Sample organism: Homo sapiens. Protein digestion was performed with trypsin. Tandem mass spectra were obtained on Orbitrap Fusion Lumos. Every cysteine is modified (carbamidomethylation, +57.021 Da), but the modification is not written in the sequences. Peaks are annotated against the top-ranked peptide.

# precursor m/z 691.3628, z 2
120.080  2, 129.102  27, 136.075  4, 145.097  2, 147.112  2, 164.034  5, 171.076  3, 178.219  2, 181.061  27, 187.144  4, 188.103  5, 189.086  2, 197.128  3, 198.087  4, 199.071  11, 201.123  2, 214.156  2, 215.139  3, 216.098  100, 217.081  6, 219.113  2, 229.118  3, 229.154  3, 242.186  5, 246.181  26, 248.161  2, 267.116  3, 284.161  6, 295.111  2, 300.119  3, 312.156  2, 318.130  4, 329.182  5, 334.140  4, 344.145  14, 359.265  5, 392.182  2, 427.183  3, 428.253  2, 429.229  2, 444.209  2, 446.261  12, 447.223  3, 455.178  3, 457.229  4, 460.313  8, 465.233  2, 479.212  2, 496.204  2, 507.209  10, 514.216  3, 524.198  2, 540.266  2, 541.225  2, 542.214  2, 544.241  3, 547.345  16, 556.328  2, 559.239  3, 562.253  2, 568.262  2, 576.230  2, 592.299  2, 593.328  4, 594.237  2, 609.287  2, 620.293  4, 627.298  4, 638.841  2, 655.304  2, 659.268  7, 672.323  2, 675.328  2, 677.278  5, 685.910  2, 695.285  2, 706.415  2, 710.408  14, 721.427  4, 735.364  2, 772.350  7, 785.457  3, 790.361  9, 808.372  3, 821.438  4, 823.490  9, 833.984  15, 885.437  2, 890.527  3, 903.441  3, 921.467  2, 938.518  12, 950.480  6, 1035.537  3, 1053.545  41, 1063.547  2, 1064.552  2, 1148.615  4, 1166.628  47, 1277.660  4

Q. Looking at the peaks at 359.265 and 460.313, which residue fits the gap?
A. They sit 101.048 apart, and that matches threonine (T) (residue mass 101.048).

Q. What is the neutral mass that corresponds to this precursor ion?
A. It is 1380.711 Da, since (m/z − 1.00728) × 2 gives that value.

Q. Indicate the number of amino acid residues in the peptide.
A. It has 12 residues.

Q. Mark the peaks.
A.
216.098 → b_2+
1166.628 → y_10+
1053.545 → y_9+
246.181 → y_2+
547.345 → y_5+
344.145 → int. IDD
710.408 → y_6+
938.518 → y_8+
199.071 → b_2-NH3+
507.209 → int. DDLY
823.490 → y_7+
460.313 → y_4+
359.265 → y_3+
242.186 → int. IK
329.182 → b_3+
188.103 → a_2+
457.229 → int. IDDL
1148.615 → y_10-H2O+
1277.660 → y_11-NH3+
187.144 → int. TI-CO
198.087 → b_2-H2O+
136.075 → immonium Y
171.076 → int. ST-H2O
427.183 → b_4-NH3+
229.154 → y_2-NH3+
559.239 → b_5+
1035.537 → y_9-H2O+
229.118 → int. ID
197.128 → int. TI-H2O
215.139 → int. TI
312.156 → b_3-NH3+
189.086 → int. ST
541.225 → b_5-H2O+
201.123 → int. ID-CO
479.212 → int. DLYS
465.233 → int. LYST
392.182 → int. DLY
638.841 → y_11-H2O++
542.214 → b_5-NH3+
672.323 → b_6+
444.209 → b_4+

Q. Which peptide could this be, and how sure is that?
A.
1. SQIDDLYSTIKV (firm, 99%)
Looks chimeric with: TDTLEDLFPTTK, charge 2, m/z 690.85; its peaks: y_1+ 147.112, b_2+ 217.081, y_2+ 248.161, b_3+ 318.130, y_4+ 446.261, y_5+ 593.328, y_6+ 706.415, y_7+ 821.438, y_8+ 950.480